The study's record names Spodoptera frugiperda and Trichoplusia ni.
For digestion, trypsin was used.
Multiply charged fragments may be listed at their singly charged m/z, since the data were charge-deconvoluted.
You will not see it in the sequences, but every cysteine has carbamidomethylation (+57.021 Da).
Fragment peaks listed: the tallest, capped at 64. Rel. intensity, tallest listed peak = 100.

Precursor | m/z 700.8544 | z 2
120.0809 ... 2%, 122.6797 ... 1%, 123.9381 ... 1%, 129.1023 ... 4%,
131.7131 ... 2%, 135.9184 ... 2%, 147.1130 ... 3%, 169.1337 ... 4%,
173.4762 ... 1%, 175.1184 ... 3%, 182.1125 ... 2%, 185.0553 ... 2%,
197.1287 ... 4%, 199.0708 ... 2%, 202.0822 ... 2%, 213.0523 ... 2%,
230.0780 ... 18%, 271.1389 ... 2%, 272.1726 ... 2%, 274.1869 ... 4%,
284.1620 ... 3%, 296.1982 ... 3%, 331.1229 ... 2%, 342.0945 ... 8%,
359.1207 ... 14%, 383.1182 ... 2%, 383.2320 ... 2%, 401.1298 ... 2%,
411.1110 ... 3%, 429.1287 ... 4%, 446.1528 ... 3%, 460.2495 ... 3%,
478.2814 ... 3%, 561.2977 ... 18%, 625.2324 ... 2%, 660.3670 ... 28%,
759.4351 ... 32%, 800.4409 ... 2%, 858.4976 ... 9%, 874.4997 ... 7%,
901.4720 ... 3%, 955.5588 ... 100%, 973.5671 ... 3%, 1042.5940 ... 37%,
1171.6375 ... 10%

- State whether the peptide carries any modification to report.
  Negative.

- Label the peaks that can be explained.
  175.1184 = y1 +R | 274.1869 = y2 +V | 460.2495 = y4 +GE | 561.2977 = y5 +T | 660.3670 = y6 +V | 759.4351 = y7 +V | 858.4976 = y8 +V | 955.5588 = y9 +P | 478.2814 = y9++ | 1042.5940 = y10 +S | 1171.6375 = y11 +E | 230.0780 = b2 +DN | 359.1207 = b3 +E | 446.1528 = b4 +S | 213.0523 = b2-NH3 | 342.0945 = b3-NH3 | 429.1287 = b4-NH3 | 202.0822 = a2 | 331.1229 = a3 | 169.1337 = int PV-CO | 197.1287 = int PV | 284.1620 = int SPV | 296.1982 = int PVV

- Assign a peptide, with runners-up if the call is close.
  DNESPVVVTGEVR
Certainty: 99%

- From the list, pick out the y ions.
  y1, y2, y4, y5, y6, y7, y8, y9, y10 and y11.

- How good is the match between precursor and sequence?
  The error is -0.1 ppm relative to the theoretical m/z of 700.8544.

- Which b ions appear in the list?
  b2, b3 and b4.

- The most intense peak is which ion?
  The identity of the m/z 955.5588 peak is y9: the last 9 residues (PVVVTGEVR), charge 1+.